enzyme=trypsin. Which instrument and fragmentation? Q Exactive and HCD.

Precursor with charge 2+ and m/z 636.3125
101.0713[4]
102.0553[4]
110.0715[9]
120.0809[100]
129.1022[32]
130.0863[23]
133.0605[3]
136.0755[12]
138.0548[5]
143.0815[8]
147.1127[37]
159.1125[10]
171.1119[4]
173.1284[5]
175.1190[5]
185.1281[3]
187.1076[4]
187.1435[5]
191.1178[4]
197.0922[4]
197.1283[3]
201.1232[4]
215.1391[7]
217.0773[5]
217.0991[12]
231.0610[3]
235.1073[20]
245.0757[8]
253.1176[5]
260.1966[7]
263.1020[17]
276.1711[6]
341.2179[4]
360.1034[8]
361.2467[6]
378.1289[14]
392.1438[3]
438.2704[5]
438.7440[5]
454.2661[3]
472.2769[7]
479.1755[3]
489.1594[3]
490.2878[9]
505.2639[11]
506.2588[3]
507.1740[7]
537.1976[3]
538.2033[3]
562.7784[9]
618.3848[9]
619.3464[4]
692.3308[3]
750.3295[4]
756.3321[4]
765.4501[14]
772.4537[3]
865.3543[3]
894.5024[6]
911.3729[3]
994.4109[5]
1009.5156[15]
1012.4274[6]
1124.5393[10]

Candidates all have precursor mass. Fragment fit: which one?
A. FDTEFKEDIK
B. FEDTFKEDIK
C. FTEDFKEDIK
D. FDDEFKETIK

Chosen: D (FDDEFKETIK). For the b and y ions, the match counts are 8 for A, 6 for B, 5 for C and 16 for D.

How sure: confident, 99%
What each peak is: 147.1127 [y1] | 260.1966 [y2] | 361.2467 [y3] | 490.2878 [y4] | 618.3848 [y5] | 765.4501 [y6] | 894.5024 [y7] | 1009.5156 [y8] | 505.2639 [y8++] | 1124.5393 [y9] | 562.7784 [y9++] | 263.1020 [b2] | 378.1289 [b3] | 507.1740 [b4] | 911.3729 [b7] | 1012.4274 [b8] | 129.1022 [y1-H2O] | 130.0863 [y1-NH3] | 472.2769 [y4-H2O] | 438.7440 [y7-H2O++] | 489.1594 [b4-H2O] | 994.4109 [b8-H2O] | 235.1073 [a2] | 479.1755 [a4] | 187.1435 [internal-TI-CO] | 197.1283 [internal-TI-H2O] | 215.1391 [internal-TI] | 231.0610 [internal-DD] | 245.0757 [internal-DE] | 276.1711 [internal-FK] | 360.1034 [internal-DDE] | 392.1438 [internal-DEF] | 506.2588 [internal-FKET] | 102.0553 [imm(E)] | 120.0809 [imm(F)]